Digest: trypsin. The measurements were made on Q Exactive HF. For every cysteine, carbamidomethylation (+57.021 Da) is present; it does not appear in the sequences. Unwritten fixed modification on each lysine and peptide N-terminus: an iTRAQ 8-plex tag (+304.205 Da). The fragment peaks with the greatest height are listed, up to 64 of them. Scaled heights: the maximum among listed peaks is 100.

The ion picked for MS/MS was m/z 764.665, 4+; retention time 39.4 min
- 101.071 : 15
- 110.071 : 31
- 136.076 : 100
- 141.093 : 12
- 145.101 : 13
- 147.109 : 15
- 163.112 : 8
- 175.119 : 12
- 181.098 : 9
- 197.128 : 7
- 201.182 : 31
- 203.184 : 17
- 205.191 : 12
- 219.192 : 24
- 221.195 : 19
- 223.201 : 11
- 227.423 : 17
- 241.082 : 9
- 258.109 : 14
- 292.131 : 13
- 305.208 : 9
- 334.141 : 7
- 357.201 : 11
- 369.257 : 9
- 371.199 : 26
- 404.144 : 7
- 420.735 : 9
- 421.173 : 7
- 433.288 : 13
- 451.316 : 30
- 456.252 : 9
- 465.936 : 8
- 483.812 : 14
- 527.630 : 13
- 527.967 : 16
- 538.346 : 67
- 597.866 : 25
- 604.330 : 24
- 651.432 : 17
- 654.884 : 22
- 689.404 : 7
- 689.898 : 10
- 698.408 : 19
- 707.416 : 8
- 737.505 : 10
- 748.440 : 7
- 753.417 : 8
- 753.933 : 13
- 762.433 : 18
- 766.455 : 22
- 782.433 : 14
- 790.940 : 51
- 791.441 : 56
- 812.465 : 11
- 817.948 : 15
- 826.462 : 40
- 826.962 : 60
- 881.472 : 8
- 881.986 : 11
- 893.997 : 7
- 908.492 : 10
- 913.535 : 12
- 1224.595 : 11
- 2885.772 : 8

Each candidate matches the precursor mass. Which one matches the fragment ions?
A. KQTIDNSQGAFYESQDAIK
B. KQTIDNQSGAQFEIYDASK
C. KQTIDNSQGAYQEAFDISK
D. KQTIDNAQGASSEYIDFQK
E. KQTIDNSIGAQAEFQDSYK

KQTIDNSQGAYQEAFDISK, choice C.

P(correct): 99%
Annotated peaks: Imm-Q = 101.07, Imm-Y = 136.08, int(QE) = 258.11, int(YQ) = 292.13, int(AFD) = 334.14, b1++ = 369.26, int(YQE) = 421.17, b2++ = 433.29, y1+ = 451.32, b3++ = 483.81, y2+ = 538.35, b5++ = 597.87, y3+ = 651.43, b6++ = 654.88, b7-H2O++ = 689.40, b7-NH3++ = 689.90, b7++ = 698.41, b1+ = 737.51, y4-H2O+ = 748.44, b8-H2O++ = 753.42, b8-NH3++ = 753.93, b8++ = 762.43, y4+ = 766.46, b9-NH3++ = 782.43, b9++ = 790.94, b9++ iso1 = 791.44, b10-NH3++ = 817.95, b10++ = 826.46, b10++ iso1 = 826.96, y5+ = 913.54